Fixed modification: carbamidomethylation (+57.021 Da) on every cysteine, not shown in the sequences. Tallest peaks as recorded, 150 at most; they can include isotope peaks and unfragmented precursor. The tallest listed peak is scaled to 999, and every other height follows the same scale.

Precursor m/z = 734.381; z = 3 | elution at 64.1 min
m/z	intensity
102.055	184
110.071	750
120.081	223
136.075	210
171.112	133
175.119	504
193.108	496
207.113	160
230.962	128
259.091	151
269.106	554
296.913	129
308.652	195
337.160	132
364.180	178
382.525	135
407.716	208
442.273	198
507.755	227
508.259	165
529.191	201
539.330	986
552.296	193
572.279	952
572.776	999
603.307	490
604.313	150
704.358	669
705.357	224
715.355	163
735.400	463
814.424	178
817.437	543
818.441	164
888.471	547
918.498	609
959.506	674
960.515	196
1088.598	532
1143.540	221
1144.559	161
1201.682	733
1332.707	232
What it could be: {"AHQAHAVVAEEVAALTGELER": "99%"}
Mods: none
Explained intensity: 57%
Cleavages seen: 12 of 20
Organism: Homo sapiens
Measured neutral mass: 2200.121 Da
Annotation:
| m/z | ion |
|---|---|
| 102.055 | Imm-E |
| 110.071 | Imm-H |
| 171.112 | int(AV) |
| 175.119 | y1+ |
| 259.091 | int(EE) |
| 308.652 | b6++ |
| 337.160 | b3+ |
| 407.716 | b8++ |
| 507.755 | b10++ |
| 508.259 | b10++ isotope |
| 572.279 | b11++ |
| 572.776 | b11++ isotope |
| 603.307 | y5+ |
| 604.313 | y5+ isotope |
| 704.358 | y6+ |
| 705.357 | y6+ isotope |
| 715.355 | b7+ |
| 814.424 | b8+ |
| 817.437 | y7+ |
| 818.441 | y7+ isotope |
| 888.471 | y8+ |
| 959.506 | y9+ |
| 960.515 | y9+ isotope |
| 1143.540 | b11+ |

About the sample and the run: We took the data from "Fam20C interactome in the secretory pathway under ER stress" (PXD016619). The origin of the sample is Homo sapiens. Recorded for this sample: strain: HepG2; material: cells; genotype: FLAG-tagged Fam20C overexpression; extract: anti-FLAG immunoprecipitation, in-gel digest. Proteolysis: trypsin. Spectra from Q Exactive, fragmentation method HCD.